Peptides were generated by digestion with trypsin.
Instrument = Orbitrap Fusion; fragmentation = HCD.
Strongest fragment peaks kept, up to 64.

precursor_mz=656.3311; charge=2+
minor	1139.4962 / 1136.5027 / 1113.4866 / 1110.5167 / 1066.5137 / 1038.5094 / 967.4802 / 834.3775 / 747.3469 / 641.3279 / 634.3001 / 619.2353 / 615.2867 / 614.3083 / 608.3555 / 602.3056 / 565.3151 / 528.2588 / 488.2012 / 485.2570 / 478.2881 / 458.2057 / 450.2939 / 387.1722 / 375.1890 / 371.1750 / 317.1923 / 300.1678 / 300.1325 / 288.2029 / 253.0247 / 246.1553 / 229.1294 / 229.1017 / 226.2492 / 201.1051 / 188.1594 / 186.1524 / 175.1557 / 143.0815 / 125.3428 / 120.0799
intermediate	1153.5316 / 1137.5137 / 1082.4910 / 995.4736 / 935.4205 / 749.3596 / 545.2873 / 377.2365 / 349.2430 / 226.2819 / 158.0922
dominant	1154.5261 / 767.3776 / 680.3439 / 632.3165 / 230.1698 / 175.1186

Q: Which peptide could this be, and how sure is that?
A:
1. [+229.1629]-FTSDSPMAAR (99%)

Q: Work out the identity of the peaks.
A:
- 120.0799: immonium F
- 143.0815: internal-AA
- 158.0922: y_1-NH3
- 175.1186: y_1
- 201.1051: internal-PM-CO
- 229.1017: internal-PM
- 229.1294: y_2-NH3
- 230.1698: intact tag
- 246.1553: y_2
- 300.1678: y_3-NH3
- 317.1923: y_3
- 349.2430: a_1
- 371.1750: internal-PMAA
- 377.2365: b_1
- 450.2939: a_2
- 478.2881: b_2
- 528.2588: y_5-NH3
- 545.2873: y_5
- 565.3151: b_3
- 614.3083: y_6-H2O
- 615.2867: y_6-NH3
- 632.3165: y_6
- 680.3439: b_4
- 747.3469: y_7
- 749.3596: b_5-H2O
- 767.3776: b_5
- 834.3775: y_8
- 935.4205: y_9
- 967.4802: a_7
- 995.4736: b_7
- 1038.5094: a_8
- 1066.5137: b_8

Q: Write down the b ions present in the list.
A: b1, b2, b3, b4, b5, b7 and b8.